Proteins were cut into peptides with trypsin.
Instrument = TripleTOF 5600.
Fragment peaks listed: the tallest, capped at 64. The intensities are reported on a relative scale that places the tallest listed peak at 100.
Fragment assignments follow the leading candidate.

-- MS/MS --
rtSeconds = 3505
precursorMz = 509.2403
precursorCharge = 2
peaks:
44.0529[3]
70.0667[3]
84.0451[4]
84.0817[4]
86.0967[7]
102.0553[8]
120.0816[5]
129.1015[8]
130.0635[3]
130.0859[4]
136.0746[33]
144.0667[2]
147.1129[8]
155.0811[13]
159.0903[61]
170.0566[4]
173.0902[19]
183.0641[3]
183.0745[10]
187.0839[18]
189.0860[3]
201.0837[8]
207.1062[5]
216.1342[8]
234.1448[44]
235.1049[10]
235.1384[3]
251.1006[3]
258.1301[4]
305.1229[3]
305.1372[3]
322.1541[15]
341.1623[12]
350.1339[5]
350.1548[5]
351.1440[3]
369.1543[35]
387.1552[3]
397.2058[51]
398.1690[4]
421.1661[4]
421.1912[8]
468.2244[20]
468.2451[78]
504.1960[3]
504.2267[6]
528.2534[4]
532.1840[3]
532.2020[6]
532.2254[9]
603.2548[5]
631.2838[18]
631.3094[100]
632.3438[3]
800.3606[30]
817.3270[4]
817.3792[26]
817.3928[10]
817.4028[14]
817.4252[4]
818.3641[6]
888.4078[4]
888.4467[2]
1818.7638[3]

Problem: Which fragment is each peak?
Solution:
y1 +K: 147.1129
y2 +S: 234.1448
y3 +Y: 397.2058
y4 +A: 468.2451
y5 +Y: 631.3094
y6 +W: 817.3928
y7 +A: 888.4078
b2 +EA: 201.0837
b3 +W: 387.1552
y1-H2O: 129.1015
y1-NH3: 130.0859
y2-H2O: 216.1342
y6-NH3: 800.3606
b2-H2O: 183.0745
b3-H2O: 369.1543
b4-H2O: 532.2254
b5-H2O: 603.2548
a1: 102.0553
a2: 173.0902
int YA: 235.1049
int YS: 251.1006
int WY-CO: 322.1541
int WY: 350.1548
int YAY: 398.1690
int AWY: 421.1912
Imm-E-H2O: 84.0451
Imm-K-NH3: 84.0817
Imm-Y: 136.0746
Imm-W: 159.0903

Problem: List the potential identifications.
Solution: EAWYAYSK [0.99]

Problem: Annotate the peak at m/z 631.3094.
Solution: The signal at m/z 631.3094 corresponds to y5, namely the last 5 residues (YAYSK), charge 1+.